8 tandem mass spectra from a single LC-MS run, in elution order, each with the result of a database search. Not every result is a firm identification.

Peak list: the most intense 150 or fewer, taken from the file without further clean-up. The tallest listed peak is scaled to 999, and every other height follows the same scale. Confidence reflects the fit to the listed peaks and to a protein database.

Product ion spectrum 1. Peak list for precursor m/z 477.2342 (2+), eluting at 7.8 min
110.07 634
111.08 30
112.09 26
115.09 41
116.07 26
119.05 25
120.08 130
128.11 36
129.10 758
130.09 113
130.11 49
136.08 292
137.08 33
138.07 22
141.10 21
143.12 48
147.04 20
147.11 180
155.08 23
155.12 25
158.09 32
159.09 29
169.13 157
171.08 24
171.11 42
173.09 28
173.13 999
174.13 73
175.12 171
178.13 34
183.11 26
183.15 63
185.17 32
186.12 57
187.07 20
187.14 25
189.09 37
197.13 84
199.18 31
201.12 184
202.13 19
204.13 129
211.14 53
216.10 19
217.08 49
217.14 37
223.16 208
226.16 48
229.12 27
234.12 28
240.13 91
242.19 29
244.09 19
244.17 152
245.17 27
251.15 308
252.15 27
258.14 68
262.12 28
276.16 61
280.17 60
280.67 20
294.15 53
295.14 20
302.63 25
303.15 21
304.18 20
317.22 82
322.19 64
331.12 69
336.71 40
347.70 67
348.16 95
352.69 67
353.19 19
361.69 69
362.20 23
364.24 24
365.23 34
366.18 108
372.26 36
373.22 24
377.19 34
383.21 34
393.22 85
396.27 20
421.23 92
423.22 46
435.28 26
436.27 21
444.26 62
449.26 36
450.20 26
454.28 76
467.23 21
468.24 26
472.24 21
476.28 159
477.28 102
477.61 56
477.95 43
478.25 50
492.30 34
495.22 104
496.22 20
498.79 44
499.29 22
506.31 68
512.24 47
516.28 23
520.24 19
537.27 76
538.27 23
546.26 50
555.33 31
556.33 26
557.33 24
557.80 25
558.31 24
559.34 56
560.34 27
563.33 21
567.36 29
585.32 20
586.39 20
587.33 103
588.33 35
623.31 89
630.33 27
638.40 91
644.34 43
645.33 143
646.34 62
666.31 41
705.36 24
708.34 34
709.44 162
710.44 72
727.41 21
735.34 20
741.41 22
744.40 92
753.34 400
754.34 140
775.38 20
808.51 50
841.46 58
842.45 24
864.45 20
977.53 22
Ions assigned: 120.08: immonium F; 129.10: y1-H2O+; 130.09: y1-NH3+; 130.11: y1-H2O+ iso1; 147.11: y1+; 173.13: a2+; 174.13: a2+ iso1; 183.11: b2-H2O+; 201.12: b2+; 202.13: b2+ iso1; 258.14: y2-H2O+; 276.16: y2+; 331.12: int. SEN; 423.22: y3+; 520.24: y4-NH3+; 537.27: y4+; 538.27: y4+ iso1; 666.31: y5+; 735.34: y6-H2O+; 753.34: y6+; 754.34: y6+ iso1
Top hit: SLSENFEK, fairly confident, 95%

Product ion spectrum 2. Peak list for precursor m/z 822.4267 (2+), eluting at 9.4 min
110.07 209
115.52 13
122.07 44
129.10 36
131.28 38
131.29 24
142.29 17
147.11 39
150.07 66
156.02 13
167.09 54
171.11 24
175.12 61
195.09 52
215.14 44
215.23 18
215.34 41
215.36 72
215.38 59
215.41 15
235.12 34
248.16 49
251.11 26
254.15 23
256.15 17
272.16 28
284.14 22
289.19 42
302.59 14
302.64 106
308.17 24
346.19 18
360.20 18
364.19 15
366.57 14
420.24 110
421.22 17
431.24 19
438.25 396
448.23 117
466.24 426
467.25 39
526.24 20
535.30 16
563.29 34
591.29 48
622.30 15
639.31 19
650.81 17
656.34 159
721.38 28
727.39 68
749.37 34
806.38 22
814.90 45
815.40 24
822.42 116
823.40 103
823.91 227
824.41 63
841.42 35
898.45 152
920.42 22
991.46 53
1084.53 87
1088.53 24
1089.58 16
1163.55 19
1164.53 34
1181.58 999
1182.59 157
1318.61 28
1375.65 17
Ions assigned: nothing assigned
Top hit: unknown

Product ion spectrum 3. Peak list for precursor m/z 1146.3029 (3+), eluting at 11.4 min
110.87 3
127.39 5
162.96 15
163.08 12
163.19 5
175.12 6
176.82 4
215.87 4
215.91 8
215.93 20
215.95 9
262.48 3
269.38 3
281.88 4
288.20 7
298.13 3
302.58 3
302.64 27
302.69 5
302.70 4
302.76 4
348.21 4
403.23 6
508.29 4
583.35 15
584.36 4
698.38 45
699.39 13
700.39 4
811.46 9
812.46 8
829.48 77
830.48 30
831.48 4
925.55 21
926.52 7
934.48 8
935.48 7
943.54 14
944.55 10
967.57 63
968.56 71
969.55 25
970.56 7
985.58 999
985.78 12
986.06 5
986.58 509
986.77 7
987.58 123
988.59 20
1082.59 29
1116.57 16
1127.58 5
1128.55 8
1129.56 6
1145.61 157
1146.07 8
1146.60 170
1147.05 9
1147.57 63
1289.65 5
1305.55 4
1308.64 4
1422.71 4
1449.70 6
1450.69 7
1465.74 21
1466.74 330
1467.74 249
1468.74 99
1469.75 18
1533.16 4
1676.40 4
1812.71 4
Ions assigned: nothing assigned
Top hit: no peptide assigned

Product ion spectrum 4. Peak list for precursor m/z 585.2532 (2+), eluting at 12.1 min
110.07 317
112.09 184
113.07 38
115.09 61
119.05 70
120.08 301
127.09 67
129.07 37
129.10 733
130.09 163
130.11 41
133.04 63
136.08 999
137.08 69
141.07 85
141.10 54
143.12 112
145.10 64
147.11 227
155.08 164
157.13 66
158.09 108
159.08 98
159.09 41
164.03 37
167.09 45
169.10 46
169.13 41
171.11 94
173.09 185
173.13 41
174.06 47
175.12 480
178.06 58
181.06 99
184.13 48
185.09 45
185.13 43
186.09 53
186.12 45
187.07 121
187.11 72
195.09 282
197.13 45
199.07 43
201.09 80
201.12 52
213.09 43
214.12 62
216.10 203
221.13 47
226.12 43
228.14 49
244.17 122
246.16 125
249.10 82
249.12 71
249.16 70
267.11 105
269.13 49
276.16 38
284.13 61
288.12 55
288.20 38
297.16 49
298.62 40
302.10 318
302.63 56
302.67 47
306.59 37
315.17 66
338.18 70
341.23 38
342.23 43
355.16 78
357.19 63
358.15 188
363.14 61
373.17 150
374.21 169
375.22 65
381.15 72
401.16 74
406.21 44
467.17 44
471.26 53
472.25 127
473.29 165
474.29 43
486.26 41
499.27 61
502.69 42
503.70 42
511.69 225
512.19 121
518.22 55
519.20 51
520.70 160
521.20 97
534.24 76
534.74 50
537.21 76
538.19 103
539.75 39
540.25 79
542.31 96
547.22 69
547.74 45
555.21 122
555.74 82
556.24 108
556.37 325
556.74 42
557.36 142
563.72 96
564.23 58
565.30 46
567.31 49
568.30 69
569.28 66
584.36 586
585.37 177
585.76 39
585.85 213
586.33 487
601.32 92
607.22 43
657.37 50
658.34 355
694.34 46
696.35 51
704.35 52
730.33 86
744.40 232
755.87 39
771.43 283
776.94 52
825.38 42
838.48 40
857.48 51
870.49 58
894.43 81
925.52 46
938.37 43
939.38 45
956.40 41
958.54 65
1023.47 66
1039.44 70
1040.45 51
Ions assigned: nothing assigned
Top hit: no reliable match

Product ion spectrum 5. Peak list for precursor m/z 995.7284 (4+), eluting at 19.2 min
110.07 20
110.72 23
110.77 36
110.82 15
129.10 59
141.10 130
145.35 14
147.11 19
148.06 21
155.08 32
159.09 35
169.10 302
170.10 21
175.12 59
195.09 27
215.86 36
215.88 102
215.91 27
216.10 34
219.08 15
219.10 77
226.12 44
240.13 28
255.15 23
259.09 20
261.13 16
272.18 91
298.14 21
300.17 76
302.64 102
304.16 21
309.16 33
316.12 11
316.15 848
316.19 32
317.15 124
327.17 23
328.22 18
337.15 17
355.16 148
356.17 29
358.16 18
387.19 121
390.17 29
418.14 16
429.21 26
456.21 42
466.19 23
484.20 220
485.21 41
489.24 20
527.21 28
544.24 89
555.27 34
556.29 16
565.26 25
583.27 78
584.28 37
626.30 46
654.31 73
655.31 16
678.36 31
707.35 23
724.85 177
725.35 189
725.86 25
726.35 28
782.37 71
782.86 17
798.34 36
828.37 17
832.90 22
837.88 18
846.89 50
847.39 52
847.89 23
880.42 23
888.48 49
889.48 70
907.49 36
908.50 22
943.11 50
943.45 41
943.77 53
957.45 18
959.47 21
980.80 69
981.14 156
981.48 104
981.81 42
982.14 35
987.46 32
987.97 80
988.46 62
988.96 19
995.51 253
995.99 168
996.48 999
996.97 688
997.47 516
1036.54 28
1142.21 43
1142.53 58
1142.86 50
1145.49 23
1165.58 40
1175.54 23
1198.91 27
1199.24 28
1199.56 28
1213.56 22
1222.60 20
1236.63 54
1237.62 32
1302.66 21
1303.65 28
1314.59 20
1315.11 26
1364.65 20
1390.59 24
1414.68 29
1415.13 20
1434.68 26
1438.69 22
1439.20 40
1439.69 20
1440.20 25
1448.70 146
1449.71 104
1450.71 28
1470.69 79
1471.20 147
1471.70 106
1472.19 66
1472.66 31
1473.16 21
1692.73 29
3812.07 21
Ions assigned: 110.07: immonium H; 148.06: y1+; 219.10: y2+; 226.12: int. PGA; 240.13: int. AAP; 261.13: b2+; 298.14: y3-H2O+; 316.15: y3+; 317.15: y3+ iso1; 355.16: int. PAEG; 356.17: int. PAEG iso1; 387.19: y4+; 390.17: b3+; 484.20: int. PGAEE; 485.21: int. PGAEE iso1; 489.24: b4+; 565.26: b10-NH3++; 583.27: int. PGAEEV; 584.28: int. PGAEEV iso1; 626.30: b5+; 798.34: b7+; 943.11: b26+++; 943.45: b26+++ iso1; 943.77: b26+++ iso2; 980.80: b27+++; 981.14: b27+++ iso1; 981.48: b27+++ iso2; 981.81: b27+++ iso3; 1390.59: b12+; 1470.69: b27++; 1471.20: b27++ iso1; 1471.70: b27++ iso2
Top hit: LM(+15.99)EVHGDYGKEDVGVKLDRPAEGDEAIPGAEEVAAPAE, fairly confident, 90%

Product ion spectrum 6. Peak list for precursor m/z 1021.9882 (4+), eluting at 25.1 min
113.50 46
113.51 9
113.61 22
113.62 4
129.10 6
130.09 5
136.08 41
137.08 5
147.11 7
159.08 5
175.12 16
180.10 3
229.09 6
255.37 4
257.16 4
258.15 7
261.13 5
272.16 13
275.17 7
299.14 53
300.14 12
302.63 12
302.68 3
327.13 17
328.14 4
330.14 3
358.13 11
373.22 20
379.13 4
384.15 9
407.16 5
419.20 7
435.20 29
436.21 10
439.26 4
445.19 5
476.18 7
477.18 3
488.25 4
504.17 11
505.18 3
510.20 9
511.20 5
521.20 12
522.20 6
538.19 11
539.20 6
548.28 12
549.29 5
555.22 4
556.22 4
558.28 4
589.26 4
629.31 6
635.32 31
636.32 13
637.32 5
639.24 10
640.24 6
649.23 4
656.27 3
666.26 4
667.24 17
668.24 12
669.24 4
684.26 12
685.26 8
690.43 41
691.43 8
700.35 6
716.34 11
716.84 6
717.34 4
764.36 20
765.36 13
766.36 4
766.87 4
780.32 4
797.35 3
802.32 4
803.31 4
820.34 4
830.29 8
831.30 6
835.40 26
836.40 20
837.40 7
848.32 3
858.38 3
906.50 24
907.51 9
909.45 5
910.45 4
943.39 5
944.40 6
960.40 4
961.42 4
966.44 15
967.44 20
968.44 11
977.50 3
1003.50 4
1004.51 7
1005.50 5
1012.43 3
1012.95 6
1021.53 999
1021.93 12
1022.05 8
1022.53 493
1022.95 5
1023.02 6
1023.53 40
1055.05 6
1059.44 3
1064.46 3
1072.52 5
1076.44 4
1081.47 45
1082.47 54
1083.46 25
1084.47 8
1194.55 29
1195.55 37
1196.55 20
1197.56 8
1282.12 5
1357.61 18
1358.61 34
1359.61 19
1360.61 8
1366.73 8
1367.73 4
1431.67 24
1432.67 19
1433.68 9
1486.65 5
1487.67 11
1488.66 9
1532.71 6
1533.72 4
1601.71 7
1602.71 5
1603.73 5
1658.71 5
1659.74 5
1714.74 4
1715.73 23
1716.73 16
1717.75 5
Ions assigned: nothing assigned
Top hit: none found
Some peaks fit a peptide that may have been co-isolated: YYGGNEYIDMAESLC(+57.02)QK [z=2] - 147.11: y1+; 275.17: y2+; 327.13: b2+; 384.15: b3+; 435.20: y3+; 548.28: y4+; 635.32: y5+; 684.26: b6+; 764.36: y6+; 835.40: y7+; 966.44: y8+; 1081.47: y9+; 1194.55: y10+; 1357.61: y11+; 1486.65: y12+; 1714.74: y15+

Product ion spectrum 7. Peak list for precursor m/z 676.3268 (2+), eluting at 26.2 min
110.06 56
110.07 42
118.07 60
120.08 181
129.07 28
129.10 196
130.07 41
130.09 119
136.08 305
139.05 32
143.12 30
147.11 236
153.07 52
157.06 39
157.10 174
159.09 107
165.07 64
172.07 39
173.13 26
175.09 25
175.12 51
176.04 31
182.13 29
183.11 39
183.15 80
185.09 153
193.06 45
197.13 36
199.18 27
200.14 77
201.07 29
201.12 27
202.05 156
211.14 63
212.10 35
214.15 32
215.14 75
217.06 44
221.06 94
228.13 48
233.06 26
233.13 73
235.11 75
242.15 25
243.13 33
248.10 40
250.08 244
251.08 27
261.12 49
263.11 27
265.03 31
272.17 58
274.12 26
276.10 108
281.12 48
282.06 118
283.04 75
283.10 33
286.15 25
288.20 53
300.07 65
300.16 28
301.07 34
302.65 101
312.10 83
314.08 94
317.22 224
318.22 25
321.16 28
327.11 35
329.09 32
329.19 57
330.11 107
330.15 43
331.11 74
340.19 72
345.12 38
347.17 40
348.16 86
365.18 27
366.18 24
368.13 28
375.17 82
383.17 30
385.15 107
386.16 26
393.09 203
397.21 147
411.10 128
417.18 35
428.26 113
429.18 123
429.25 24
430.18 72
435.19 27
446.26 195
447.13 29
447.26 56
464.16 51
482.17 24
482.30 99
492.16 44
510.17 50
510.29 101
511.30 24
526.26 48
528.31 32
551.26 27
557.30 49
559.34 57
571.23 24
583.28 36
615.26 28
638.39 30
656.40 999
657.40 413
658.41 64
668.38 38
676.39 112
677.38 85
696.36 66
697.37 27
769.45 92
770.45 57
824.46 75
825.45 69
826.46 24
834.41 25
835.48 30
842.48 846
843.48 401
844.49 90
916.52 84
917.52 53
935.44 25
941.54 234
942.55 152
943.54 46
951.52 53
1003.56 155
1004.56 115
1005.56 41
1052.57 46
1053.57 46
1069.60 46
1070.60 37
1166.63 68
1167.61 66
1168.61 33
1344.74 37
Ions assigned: nothing assigned
Top hit: no confident match

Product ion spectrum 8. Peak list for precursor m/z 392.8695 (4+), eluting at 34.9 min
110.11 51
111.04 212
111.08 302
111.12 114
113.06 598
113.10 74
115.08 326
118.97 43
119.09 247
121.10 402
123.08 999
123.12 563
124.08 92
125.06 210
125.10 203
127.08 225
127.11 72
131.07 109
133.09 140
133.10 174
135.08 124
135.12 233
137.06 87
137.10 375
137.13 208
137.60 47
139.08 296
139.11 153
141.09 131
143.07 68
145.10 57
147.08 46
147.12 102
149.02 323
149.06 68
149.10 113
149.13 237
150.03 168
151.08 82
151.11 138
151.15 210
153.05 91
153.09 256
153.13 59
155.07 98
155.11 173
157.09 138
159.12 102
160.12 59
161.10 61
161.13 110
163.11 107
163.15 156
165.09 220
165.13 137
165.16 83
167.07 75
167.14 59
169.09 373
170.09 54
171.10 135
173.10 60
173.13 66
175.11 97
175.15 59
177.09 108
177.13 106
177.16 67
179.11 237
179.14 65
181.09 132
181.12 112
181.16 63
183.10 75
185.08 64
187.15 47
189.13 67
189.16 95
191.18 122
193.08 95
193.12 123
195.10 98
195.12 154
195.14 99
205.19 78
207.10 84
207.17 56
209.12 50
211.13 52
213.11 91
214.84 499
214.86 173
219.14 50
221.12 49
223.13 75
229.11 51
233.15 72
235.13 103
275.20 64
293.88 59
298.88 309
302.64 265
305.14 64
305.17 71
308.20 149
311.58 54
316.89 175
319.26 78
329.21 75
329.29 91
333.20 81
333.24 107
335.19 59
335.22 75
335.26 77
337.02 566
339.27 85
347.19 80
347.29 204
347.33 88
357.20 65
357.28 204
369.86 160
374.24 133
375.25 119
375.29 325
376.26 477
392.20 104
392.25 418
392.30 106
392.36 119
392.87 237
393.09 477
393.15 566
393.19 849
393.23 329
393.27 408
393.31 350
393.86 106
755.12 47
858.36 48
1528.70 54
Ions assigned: nothing assigned
Top hit: not identified

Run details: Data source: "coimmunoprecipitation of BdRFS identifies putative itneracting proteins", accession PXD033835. Sampled organism(s): Brachypodium distachyon. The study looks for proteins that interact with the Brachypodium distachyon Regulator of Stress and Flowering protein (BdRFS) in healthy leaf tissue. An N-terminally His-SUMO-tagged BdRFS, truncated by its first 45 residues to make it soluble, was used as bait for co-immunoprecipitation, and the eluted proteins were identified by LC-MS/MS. Recorded for this sample: material: leaf; health: healthy; extract: co-immunoprecipitation eluate, in-gel trypsin digest. Enzyme used for proteolysis: trypsin. Precursors were fragmented using HCD; instrument: Q Exactive HF.